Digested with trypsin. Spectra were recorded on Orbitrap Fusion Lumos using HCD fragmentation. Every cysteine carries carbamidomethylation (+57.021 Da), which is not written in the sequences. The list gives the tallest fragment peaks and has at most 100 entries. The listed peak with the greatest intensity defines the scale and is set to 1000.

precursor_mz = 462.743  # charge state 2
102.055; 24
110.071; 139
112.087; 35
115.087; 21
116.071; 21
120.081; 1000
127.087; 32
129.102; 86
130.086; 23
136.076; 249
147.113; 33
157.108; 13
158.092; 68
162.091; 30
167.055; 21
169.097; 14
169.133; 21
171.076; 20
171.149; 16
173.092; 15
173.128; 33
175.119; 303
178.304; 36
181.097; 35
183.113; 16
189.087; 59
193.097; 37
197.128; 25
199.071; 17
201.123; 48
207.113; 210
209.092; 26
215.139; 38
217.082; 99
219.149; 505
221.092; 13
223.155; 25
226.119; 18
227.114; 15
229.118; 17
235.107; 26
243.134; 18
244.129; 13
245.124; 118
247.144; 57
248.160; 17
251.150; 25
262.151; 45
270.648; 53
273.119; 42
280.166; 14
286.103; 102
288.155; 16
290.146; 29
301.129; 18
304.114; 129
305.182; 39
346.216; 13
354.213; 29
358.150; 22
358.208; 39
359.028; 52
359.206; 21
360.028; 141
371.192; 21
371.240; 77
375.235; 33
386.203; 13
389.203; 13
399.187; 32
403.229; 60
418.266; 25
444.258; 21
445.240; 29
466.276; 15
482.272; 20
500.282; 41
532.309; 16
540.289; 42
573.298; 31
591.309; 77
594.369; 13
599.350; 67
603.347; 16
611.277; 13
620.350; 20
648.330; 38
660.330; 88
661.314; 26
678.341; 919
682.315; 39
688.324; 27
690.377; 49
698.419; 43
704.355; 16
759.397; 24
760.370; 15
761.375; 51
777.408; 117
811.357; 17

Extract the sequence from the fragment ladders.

The neutral mass calculated from the precursor m/z 462.743 and charge 2+ is 923.471 Da.

The y series is read from the C-terminus and starts from water plus a proton (19.018):
y1 175.119: +156.101 = R
y2 262.151: +87.032 = S
y3 375.235: +113.084 = L/I
y5 591.309: +216.074 = possibly D + T, or E + S (order not shown)
y6 678.341: +87.032 = S
y7 777.408: +99.067 = V
Remaining mass between the last y ion and MH+: 147.07 = F

Together the steps give FVS[gap 216.074]LSR, with each open stretch written as its mass. L is written for L/I.

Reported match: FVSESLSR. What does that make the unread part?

216.074: ES, 216.075 by calculation
Its calculated mass is 923.471 Da, and the precursor gives 923.471.

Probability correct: 0.99
Labelled peaks: 120.081 (immonium F) | 678.341 (y6) | 219.149 (a2) | 175.119 (y1) | 304.114 (internal SES) | 245.124 (y2-17) | 777.408 (y7) | 286.103 (internal SES-18) | 217.082 (internal SE) | 660.330 (y6-18) | 591.309 (y5) | 158.092 (y1-17) | 189.087 (internal SE-28) | 247.144 (b2) | 201.123 (internal SL) | 262.151 (y2) | 358.208 (y3-17) | 112.087 (immonium R-17) | 173.128 (internal SL-28) | 375.235 (y3) | 573.298 (y5-18) | 445.240 (y4-17) | 661.314 (y6-17) | 102.055 (immonium E) | 759.397 (y7-18) | 444.258 (y4-18) | 199.071 (internal SE-18) | 183.113 (internal SL-18) | 288.155 (internal SLS) | 157.108 (y1-18)